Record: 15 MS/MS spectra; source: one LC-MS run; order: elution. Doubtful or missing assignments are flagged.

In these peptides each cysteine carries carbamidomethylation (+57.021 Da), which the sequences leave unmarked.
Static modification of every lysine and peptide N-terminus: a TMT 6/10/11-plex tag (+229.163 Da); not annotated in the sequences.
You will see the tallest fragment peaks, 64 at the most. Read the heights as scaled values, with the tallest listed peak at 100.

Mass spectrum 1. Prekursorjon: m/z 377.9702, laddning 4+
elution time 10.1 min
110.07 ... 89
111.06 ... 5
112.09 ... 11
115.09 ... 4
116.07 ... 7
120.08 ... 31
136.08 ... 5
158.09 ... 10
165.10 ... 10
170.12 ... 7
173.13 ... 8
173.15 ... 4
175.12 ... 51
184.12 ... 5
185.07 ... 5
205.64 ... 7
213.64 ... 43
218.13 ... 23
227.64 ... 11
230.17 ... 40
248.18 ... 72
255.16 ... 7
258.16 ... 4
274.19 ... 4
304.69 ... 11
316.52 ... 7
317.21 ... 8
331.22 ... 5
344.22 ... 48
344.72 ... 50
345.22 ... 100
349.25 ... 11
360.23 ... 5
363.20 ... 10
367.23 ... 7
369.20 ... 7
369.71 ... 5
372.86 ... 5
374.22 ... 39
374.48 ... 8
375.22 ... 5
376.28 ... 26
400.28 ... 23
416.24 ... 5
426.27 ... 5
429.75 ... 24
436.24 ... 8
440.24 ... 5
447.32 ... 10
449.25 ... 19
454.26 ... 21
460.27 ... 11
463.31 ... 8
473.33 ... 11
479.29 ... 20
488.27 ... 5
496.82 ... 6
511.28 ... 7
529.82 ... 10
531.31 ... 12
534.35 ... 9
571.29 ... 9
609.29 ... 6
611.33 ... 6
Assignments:
110.07: Imm-H
230.17: tag ion
331.22: b1
363.20: b5^2
376.28: y1
447.32: y2
460.27: b2
488.27: b7^2
531.31: b3
534.35: y3
Candidate: TEAHGLHSAK
Chance of being right: 0.40
Lower-ranked matches: none found

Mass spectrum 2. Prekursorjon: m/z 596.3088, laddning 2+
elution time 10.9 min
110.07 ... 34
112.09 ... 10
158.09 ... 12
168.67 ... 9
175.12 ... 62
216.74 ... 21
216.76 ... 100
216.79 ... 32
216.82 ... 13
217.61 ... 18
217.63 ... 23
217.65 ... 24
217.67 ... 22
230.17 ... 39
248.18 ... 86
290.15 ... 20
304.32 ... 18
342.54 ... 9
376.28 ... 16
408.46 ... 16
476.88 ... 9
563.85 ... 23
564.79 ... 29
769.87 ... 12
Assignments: no assignments
Candidate: no reliable match

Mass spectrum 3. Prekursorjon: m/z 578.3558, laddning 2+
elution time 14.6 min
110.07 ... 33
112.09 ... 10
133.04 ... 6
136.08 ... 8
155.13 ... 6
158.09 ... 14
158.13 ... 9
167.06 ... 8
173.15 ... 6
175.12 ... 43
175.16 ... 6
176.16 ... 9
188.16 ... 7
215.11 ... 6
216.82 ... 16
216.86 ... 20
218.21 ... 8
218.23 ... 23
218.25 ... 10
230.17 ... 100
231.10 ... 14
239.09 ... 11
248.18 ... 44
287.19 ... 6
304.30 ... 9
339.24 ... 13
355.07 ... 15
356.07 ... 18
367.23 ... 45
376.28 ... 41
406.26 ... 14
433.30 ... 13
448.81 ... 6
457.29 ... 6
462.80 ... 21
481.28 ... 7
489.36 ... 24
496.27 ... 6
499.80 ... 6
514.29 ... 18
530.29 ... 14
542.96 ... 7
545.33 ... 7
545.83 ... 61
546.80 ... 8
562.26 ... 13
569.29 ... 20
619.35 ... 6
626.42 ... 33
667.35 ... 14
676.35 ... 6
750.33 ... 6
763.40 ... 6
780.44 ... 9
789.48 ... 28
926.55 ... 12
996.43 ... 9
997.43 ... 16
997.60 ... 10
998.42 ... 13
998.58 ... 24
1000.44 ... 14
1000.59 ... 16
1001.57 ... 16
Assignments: no assignments
Candidate: unknown

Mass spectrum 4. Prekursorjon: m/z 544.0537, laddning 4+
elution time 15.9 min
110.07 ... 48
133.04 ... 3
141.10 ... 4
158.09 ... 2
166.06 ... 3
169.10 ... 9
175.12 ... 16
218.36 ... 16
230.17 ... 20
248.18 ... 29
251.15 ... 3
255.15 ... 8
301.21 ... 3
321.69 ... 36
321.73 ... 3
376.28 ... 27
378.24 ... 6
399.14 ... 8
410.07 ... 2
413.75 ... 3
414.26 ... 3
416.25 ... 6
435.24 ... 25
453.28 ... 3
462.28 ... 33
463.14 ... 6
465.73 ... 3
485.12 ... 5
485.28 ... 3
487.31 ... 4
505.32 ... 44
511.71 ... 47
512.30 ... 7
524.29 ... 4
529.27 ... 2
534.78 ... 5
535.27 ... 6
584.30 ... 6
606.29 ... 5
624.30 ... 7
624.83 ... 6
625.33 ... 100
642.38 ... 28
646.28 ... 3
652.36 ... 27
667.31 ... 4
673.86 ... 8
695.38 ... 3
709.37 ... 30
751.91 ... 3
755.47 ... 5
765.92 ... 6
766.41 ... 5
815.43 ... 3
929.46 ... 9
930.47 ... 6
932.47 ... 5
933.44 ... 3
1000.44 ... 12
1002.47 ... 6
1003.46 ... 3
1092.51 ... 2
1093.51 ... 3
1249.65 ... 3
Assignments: no assignments
Candidate: unknown

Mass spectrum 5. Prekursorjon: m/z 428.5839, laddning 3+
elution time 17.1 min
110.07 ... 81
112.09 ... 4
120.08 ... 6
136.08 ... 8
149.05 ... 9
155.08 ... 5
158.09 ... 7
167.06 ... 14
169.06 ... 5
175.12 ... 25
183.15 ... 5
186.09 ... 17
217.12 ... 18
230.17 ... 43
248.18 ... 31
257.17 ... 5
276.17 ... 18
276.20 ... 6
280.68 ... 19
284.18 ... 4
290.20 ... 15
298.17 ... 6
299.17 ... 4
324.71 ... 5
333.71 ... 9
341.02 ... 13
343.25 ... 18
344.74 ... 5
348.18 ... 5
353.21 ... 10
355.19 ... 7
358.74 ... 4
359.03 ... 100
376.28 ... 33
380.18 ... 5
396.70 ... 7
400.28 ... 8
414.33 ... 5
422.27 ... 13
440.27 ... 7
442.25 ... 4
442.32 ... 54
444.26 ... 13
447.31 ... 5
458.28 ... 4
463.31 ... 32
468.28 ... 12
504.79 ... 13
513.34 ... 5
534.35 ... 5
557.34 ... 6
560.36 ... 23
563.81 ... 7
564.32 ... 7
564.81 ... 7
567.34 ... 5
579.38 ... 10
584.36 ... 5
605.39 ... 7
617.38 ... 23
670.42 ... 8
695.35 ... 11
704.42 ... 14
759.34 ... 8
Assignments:
110.07: Imm-H
230.17: tag ion
280.68: y3^2
298.17: b3^2
376.28: y1
440.27: b2-H2O
458.28: b2
463.31: y2
560.36: y3
567.34: a3
Candidate: EVHEPSK
Chance of being right: 0.45
Lower-ranked matches: none found

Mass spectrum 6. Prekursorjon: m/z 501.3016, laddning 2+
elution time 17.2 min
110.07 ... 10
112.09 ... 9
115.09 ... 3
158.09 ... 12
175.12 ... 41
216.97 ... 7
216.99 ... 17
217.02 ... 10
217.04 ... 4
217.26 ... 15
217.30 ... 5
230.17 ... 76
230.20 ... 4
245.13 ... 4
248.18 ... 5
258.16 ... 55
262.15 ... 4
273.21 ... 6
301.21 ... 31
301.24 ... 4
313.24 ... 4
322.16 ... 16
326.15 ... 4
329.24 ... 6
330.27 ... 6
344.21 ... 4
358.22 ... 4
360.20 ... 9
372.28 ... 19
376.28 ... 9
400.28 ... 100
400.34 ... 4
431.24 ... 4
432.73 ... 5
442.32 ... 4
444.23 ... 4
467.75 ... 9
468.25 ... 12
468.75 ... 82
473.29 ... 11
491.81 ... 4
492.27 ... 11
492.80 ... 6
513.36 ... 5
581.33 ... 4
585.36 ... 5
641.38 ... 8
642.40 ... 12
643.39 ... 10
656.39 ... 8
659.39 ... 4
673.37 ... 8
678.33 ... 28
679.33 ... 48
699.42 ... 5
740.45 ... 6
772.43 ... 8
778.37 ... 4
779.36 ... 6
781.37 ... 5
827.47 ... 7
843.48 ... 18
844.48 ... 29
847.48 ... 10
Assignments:
112.09: Imm-R-NH3
158.09: y1-NH3
175.12: y1
230.17: tag ion
245.13: y4^2
301.24: a1
329.24: b1
360.20: y3
442.32: b2
513.36: b3
642.40: b4
673.37: y6
699.42: b5
Candidate: VLAEGQR
Chance of being right: 0.65
Lower-ranked matches: none found

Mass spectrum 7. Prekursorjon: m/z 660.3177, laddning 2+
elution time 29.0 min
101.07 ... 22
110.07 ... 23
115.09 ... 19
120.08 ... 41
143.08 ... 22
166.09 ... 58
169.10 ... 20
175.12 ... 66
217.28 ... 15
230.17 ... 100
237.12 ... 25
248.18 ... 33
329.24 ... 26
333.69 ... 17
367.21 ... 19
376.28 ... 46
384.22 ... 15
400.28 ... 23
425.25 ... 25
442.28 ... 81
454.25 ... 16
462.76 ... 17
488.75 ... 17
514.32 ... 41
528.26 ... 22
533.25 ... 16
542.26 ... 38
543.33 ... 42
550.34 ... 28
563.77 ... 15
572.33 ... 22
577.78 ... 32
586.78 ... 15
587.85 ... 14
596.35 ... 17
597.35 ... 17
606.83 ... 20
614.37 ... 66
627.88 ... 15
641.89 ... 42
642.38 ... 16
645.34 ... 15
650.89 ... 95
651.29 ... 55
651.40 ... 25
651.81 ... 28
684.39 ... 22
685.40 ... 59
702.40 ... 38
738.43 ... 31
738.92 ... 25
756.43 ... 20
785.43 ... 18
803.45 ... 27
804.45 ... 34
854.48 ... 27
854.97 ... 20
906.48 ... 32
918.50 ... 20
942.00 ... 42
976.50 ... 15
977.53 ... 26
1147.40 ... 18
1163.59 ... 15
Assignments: no assignments
Candidate: unknown

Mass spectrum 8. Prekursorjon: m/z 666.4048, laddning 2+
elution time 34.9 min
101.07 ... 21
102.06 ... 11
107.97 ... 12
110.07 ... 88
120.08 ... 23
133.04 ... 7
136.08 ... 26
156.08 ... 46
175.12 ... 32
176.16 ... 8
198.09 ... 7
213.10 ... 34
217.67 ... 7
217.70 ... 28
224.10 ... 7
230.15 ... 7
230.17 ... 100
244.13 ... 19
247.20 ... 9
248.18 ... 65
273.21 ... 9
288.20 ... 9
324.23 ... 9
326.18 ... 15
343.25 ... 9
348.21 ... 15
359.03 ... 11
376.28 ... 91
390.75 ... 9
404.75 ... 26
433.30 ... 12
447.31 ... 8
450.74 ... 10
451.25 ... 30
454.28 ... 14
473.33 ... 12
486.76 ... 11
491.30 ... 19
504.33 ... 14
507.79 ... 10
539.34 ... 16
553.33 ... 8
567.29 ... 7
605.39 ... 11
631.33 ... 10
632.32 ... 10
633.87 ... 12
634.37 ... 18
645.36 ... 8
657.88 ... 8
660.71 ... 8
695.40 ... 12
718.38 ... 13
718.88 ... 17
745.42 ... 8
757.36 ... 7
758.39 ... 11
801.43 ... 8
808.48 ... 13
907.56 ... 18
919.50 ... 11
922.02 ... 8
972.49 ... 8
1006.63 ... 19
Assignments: no assignments
Candidate: no confident match

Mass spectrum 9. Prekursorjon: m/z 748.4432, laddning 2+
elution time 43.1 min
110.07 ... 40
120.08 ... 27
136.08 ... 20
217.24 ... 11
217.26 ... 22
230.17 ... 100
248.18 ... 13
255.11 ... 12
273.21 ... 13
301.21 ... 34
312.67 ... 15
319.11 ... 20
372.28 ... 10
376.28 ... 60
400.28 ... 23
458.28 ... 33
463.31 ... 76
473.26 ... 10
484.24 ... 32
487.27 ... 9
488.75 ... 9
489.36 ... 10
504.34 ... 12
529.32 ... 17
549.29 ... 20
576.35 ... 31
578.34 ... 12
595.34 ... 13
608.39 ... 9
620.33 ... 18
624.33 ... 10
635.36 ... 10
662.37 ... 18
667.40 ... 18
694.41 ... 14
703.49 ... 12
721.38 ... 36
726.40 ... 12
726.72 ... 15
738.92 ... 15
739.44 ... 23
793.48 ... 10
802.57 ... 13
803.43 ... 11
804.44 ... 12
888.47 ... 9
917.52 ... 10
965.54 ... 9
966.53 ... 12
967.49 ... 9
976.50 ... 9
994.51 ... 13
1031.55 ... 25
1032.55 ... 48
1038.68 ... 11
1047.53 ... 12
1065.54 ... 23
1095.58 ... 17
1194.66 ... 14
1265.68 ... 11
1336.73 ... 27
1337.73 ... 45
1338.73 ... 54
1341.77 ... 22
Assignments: no assignments
Candidate: no reliable match

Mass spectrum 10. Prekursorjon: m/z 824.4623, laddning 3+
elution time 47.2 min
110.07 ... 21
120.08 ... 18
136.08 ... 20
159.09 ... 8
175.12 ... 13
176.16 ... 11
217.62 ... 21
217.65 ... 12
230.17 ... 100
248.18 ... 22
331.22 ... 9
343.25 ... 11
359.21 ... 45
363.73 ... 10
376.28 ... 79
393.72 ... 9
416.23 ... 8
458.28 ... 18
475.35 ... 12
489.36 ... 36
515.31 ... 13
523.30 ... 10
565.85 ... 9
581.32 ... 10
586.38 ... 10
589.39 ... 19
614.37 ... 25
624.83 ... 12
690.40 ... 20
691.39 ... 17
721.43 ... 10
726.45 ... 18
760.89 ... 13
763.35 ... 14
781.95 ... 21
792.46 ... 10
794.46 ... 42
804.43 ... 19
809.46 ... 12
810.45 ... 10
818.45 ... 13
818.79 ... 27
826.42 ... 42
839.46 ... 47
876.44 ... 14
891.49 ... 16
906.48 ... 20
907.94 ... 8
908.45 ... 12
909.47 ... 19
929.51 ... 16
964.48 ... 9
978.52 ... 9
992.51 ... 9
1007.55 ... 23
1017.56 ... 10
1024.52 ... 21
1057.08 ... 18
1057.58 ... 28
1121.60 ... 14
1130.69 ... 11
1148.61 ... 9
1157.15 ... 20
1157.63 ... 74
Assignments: no assignments
Candidate: none found

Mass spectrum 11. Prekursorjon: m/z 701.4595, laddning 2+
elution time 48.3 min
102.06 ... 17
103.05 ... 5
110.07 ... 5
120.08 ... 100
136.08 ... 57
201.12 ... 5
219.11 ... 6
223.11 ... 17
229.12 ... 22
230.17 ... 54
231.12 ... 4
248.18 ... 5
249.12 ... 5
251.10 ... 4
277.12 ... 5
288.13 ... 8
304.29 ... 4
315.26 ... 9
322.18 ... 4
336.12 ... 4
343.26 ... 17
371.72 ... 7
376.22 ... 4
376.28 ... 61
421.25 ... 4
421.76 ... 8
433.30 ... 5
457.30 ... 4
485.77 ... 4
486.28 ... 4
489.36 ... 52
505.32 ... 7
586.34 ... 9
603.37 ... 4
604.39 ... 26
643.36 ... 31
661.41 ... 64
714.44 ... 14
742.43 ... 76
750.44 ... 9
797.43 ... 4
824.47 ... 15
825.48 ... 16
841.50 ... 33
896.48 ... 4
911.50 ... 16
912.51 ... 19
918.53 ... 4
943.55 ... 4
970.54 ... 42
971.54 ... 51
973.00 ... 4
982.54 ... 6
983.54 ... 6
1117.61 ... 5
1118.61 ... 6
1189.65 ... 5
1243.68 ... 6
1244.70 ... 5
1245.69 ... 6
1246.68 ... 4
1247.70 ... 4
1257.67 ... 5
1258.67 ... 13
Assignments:
230.17: tag ion
315.26: a1
343.26: b1
376.28: y1
433.30: y2
457.30: b2
Candidate: LNVTRRGK
Chance of being right: 0.20
Lower-ranked matches: IISIIAEGK (confidence 0.05)
Different peptides fit this precursor.
Probable co-eluting peptide: LNEGVVEFASYGDLK (3+), giving y2 489.36, b3 586.34, y3 604.39, b4 643.36, y4 661.41, b5 742.43, y5 824.47, b6 841.50, y6 911.50, b7 970.54, y7 982.54, b8 1117.61

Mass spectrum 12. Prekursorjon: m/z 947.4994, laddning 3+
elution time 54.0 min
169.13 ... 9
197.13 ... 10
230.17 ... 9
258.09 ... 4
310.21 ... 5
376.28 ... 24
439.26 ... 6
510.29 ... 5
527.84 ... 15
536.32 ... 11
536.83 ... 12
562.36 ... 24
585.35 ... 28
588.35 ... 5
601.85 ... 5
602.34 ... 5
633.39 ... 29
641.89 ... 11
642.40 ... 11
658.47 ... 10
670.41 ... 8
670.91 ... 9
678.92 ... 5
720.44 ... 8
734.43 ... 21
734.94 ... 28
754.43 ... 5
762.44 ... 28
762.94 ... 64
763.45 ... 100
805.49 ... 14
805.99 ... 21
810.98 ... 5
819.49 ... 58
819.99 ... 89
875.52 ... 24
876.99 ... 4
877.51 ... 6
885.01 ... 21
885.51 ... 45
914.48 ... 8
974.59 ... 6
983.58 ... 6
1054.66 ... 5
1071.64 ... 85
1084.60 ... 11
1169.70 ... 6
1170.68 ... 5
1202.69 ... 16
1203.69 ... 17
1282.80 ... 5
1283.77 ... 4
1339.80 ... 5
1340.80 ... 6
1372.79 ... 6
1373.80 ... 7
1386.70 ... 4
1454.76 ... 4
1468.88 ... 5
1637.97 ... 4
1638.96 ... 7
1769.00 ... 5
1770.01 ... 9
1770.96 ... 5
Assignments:
230.17: tag ion
588.35: b4
914.48: b7
1084.60: y10
1386.70: b11
1454.76: y13
Candidate: TGLSPDNPFLDPCLPVGLTDVVER
Chance of being right: 0.45
Lower-ranked matches: SHNYETHYAESVKGRFTISR (confidence 0.05)
Different peptides fit this precursor.
Probable co-eluting peptide: AKPALDDLGQGLMPVLEAWK (3+), giving y1 376.28, y2 562.36, y3 633.39, b2 658.47, y4 762.44, y5 875.52, y6 974.59, b6 1054.66, y7 1071.64, b7 1169.70, y8 1202.69, b9 1339.80, y10 1372.79, b12 1637.97, b13 1769.00

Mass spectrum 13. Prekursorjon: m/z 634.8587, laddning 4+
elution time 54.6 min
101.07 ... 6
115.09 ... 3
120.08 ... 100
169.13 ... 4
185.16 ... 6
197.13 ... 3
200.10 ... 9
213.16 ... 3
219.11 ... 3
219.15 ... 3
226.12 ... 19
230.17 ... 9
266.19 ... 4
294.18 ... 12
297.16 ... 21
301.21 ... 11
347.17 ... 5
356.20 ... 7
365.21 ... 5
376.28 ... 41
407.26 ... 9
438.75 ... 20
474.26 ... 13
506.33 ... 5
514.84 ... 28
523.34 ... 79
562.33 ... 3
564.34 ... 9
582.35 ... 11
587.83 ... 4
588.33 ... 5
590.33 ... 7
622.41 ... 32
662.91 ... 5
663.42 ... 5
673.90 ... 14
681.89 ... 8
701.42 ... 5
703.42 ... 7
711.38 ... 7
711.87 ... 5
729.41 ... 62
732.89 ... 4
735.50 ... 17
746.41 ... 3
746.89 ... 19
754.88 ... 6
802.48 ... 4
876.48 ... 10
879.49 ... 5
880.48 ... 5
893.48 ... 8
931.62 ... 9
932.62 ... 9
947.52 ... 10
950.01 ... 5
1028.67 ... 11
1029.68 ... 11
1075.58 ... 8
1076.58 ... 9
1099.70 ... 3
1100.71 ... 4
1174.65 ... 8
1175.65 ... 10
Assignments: no assignments
Candidate: not identified

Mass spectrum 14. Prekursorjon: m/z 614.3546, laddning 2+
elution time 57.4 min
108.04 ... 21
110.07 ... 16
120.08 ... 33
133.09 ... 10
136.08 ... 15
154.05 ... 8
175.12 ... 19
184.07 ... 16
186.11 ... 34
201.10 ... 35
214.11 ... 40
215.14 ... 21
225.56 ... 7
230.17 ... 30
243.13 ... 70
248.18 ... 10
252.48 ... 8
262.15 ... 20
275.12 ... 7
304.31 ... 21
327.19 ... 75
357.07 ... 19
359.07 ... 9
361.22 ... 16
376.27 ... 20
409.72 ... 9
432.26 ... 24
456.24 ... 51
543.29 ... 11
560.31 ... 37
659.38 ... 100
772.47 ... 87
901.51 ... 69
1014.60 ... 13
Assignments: no assignments
Candidate: not identified

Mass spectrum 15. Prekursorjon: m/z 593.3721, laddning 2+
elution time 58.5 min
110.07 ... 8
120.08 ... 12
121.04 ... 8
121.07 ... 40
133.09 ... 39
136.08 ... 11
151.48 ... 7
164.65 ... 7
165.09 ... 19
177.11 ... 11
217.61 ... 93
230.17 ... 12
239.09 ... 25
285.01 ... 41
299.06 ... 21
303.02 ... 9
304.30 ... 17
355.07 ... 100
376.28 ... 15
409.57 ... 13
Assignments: no assignments
Candidate: no peptide assigned

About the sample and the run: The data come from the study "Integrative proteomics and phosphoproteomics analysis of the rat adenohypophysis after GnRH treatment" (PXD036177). Sample species: Rattus norvegicus. Recorded for this sample: material: adenohypophysis; multiplexed conditions: negative control and GnRH (gonadorelin) treated. The protease here was trypsin. Instrument: Q Exactive HF, HCD.